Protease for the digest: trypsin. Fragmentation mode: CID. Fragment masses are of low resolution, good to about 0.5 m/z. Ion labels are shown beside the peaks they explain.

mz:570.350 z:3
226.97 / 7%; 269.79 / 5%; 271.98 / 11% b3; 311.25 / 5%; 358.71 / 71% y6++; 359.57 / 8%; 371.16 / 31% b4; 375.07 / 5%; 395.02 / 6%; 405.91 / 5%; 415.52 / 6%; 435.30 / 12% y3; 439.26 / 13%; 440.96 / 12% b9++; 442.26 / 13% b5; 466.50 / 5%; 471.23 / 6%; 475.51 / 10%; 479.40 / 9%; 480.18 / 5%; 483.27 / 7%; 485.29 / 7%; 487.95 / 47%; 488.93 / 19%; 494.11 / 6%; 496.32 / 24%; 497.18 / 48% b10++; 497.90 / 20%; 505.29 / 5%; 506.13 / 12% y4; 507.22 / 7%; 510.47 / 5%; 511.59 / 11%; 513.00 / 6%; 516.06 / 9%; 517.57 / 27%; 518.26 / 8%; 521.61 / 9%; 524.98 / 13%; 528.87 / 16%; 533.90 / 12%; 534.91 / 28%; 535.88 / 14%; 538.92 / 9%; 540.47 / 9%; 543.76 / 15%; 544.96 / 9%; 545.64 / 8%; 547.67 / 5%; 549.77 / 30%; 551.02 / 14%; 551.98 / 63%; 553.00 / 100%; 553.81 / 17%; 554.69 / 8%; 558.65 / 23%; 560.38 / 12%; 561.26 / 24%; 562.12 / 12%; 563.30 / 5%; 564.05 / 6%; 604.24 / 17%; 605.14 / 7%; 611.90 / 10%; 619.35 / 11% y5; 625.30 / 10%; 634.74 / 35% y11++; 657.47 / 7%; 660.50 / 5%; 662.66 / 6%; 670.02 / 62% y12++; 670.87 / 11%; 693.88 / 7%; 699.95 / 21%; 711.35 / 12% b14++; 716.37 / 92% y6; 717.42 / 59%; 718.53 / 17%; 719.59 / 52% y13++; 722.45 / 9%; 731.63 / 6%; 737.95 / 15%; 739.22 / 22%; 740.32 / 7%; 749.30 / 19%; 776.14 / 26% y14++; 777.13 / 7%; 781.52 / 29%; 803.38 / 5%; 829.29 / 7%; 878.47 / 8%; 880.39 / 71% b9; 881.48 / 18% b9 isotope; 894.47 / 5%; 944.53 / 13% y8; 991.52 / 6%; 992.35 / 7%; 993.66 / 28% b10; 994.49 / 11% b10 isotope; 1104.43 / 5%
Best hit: SALVAPLLDLPLAFLR (almost certain, 99%)
Modifications: none
Elemental formula: C82H137N19O20
Calculated mass: 1708.0287 Da
Matched intensity: 37%
Bonds covered: 11 of 15